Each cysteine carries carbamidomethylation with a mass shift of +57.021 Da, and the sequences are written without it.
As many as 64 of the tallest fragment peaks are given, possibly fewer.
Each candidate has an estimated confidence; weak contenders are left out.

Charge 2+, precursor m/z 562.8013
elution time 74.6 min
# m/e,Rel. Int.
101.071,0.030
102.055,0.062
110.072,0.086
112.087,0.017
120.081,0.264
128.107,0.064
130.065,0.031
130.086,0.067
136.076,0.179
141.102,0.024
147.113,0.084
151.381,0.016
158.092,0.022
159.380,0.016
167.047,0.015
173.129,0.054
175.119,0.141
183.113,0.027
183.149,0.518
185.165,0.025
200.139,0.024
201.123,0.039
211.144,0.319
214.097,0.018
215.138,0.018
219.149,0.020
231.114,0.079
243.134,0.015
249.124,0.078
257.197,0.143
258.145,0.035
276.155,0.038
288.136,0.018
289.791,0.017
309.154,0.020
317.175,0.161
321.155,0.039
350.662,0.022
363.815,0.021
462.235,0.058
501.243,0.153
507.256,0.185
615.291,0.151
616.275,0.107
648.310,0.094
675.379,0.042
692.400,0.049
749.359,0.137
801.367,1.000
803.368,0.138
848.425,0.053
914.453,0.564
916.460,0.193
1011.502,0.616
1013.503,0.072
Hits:
  LPLWNYYR (0.90)
Formula: C56H77N13O12 | Calculated mass: 1123.5815 Da | Precursor mass error: +5.8 ppm | Bond coverage: 6 of 7 | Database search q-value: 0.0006 | Protein: Cytosol aminopeptidase (S-Lap4, Q95R35) | Protein positions: 433-440 | Taxon: Drosophila melanogaster | Stretches of unproven order: none
Annotation: {"112.087": "R-NH3 immonium", "136.076": "Y immonium", "158.092": "y1-NH3", "175.119": "y1", "183.149": "a2", "211.144": "b2", "321.155": "y2-NH3", "501.243": "y3", "615.291": "y4", "801.367": "y5", "914.453": "y6", "1011.502": "y7"}

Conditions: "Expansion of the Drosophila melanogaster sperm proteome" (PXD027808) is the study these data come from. Species of origin: Drosophila melanogaster. Recorded for this sample: strain: w1118; material: sperm from seminal vesicles; time: 7 days old; medium: cornmeal medium. The protease used was trypsin. For these measurements the instrument was Q Exactive.